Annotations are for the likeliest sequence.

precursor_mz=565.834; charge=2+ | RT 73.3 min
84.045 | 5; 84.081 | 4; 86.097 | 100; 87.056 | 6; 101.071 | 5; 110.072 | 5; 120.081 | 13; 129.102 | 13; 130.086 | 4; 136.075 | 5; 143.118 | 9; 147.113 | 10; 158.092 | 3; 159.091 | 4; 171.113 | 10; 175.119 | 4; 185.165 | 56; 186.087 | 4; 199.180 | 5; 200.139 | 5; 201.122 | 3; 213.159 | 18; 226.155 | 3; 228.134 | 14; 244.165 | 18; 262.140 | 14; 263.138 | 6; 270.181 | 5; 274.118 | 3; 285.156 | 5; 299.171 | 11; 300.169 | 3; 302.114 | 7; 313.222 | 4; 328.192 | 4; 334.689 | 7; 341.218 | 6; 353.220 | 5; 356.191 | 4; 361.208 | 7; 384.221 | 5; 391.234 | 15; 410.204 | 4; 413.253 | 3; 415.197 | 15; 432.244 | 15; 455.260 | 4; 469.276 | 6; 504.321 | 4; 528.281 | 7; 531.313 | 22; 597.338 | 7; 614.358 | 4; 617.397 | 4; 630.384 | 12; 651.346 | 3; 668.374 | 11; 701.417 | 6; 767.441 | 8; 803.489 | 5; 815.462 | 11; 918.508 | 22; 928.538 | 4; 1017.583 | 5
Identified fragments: 147.113: y1 +K; 244.165: y2 +P; 391.234: y3 +F; 504.321: y4 +I; 617.397: y5 +L; 803.489: y6 +W; 918.508: y7 +D; 1017.583: y8 +V; 213.159: b2 +IV; 328.192: b3 +D; 129.102: y1-H2O; 130.086: y1-NH3; 226.155: y2-H2O; 185.165: a2; 274.118: internal DW-CO; 300.169: internal WL; 302.114: internal DW; 413.253: internal WLI; 415.197: internal DWL; 528.281: internal DWLI; 84.081: imm(K-NH3); 86.097: imm(L/I); 120.081: imm(F); 159.091: imm(W)
Best hit: IVDWLIFPK
Estimated confidence: 0.99
Other possibilities: none
Mods: none
Theoretical neutral mass: 1129.6536 Da
Explained intensity: 55%
Backbone bonds with an ion: 8 of 8
From protein: NADP-dependent oxidoreductase domain-containing protein (PSYICH_LOCUS2771, A0A9P0CIH6)
Residues: 204-212
Neutral mass: 1129.653 Da
Residues the ladder does not order: none

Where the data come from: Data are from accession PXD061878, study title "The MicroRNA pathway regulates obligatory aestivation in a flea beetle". Sampled organism(s): Psylliodes chrysocephalus. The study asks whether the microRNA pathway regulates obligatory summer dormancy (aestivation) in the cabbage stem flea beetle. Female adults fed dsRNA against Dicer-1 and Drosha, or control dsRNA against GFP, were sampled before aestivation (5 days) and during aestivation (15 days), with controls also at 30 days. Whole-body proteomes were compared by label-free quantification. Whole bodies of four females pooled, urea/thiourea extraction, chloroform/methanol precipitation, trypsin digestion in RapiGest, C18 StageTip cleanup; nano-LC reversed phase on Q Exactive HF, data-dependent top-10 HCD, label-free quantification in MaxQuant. The protein sample was treated with trypsin for digestion. Fragmentation = HCD.